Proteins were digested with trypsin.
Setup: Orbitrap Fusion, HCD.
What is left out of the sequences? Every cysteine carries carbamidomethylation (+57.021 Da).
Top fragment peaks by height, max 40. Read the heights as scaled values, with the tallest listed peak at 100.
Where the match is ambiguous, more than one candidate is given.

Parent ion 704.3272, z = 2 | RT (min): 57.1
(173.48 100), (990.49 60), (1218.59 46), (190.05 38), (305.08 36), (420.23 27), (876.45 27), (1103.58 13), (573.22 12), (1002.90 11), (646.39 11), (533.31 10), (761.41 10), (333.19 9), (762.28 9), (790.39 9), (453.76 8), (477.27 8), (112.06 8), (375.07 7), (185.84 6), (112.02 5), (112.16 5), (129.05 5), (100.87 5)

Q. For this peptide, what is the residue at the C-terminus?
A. Lysine, K.

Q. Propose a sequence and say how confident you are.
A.
1. [Acetyl]-M[Oxidation]DLNDDLLSWK - 0.99

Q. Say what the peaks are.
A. 190.05 -> b1, 305.08 -> b2, 333.19 -> y2, 420.23 -> y3, 533.31 -> y4, 646.39 -> y5, 761.41 -> y6, 762.28 -> b6, 876.45 -> y7, 990.49 -> y8, 1103.58 -> y9, 1218.59 -> y10

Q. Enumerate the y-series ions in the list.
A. y2, y3, y4, y5, y6, y7, y8, y9 and y10.

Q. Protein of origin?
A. RNA-binding protein Cip1 (cip1, B6K6P8), residues 1 to 11.

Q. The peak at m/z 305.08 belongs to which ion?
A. For m/z 305.08, the assignment is b2: the first 2 residues (MD), charge 1+.

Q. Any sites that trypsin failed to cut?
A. Missed cleavages: none.